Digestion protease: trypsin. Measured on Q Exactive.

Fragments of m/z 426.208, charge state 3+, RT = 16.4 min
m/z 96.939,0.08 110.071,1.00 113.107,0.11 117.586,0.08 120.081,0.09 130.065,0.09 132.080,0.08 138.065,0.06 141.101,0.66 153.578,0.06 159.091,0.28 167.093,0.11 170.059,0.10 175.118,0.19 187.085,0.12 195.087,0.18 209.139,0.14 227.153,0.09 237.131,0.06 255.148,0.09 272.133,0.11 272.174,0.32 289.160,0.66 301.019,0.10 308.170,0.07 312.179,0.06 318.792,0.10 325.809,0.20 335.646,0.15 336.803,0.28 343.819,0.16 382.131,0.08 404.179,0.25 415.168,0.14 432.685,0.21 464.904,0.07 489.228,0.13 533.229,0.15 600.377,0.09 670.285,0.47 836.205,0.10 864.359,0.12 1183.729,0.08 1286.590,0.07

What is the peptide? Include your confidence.
IWIGHHEDNR (almost certain, 98%)

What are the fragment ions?
y1+ at 175.118, y2+ at 289.160, y4+ at 533.229, y5+ at 670.285, y5++ at 335.646, y6++ at 404.179, y7+ at 864.359, y7++ at 432.685, y8++ at 489.228, y2-NH3+ at 272.133, a2+ at 272.174, GH-CO internal at 167.093, GH internal at 195.087, IGH internal at 308.170, HED internal at 382.131, imm(H) at 110.071, imm(W) at 159.091

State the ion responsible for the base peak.
Assignment for m/z 110.071: imm(H), i.e. the immonium ion of histidine.

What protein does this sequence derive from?
Glycoside hydrolase, family 57 (NITMOv2_3743, A0A0K2GH10), residues 451 to 460.

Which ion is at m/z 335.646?
The peak at m/z 335.646 is y5++: the last 5 residues (HEDNR), charge 2+.

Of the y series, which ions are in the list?
y1, y2, y4, y5, y6, y7 and y8.